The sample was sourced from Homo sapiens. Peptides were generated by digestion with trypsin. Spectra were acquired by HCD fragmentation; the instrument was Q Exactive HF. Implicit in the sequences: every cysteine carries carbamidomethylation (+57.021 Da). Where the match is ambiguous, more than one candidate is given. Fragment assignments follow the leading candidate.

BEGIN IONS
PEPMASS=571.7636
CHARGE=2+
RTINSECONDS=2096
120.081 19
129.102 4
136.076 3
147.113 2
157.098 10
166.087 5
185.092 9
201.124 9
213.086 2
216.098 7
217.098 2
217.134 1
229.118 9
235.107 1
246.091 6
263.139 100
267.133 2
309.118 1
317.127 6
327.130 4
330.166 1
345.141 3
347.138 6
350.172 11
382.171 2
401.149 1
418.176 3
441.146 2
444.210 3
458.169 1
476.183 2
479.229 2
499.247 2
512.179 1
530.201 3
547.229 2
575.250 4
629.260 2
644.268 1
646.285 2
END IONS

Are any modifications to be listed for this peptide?
No, none.

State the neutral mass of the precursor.
1141.513 Da, i.e. (m/z − 1.00728) × 2.

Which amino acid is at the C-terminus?
The residue is phenylalanine (F).

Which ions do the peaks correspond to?
166.087 [y1]; 263.139 [y2]; 350.172 [y3]; 229.118 [b2]; 330.166 [b3]; 444.210 [b4]; 575.250 [b5]; 646.285 [b6]; 479.229 [y4-H2O]; 629.260 [b6-NH3]; 201.124 [a2]; 157.098 [int SP-CO]; 185.092 [int SP]; 216.098 [int TN]; 217.098 [int FS-H2O]; 235.107 [int FS]; 246.091 [int NM]; 317.127 [int NMA]; 327.130 [int ETN-H2O]; 345.141 [int ETN]; 347.138 [int TNM]; 418.176 [int TNMA]; 476.183 [int ETNM]; 120.081 [Imm-F]

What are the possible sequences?
VETNMAFSPF - 99%

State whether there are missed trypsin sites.
Count: 0.